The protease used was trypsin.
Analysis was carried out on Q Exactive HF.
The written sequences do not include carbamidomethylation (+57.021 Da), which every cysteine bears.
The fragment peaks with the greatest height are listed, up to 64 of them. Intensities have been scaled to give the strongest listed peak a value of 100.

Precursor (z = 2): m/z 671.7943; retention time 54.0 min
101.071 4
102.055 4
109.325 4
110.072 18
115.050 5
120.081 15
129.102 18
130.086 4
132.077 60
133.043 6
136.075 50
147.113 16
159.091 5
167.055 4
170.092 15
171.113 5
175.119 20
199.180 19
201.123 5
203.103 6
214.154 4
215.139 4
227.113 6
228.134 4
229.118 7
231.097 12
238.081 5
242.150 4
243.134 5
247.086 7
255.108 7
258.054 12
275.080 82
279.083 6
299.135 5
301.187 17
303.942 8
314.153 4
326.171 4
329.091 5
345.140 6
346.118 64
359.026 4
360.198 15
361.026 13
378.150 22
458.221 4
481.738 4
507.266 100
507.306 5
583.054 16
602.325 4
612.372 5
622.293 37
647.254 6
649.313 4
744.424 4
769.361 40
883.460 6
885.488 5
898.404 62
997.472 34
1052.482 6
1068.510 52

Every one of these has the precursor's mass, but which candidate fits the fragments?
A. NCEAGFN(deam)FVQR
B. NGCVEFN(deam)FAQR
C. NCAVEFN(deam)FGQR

NCAVEFN(deam)FGQR, candidate C. The matched b and y ions number 3 for A, 1 for B and 10 for C.

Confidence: secure, 99%
Assigned peaks: y1 = 175.12, y3 = 360.20, y4 = 507.27, y5 = 622.29, y6 = 769.36, y7 = 898.40, y8 = 997.47, y9 = 1068.51, b2 = 275.08, b3 = 346.12, b2-NH3 = 258.05, b3-NH3 = 329.09, a2 = 247.09, internal-AV = 171.11, internal-VE-CO = 201.12, internal-VE = 229.12, Q immonium = 101.07, E immonium = 102.06, F immonium = 120.08, C(cam) immonium = 133.04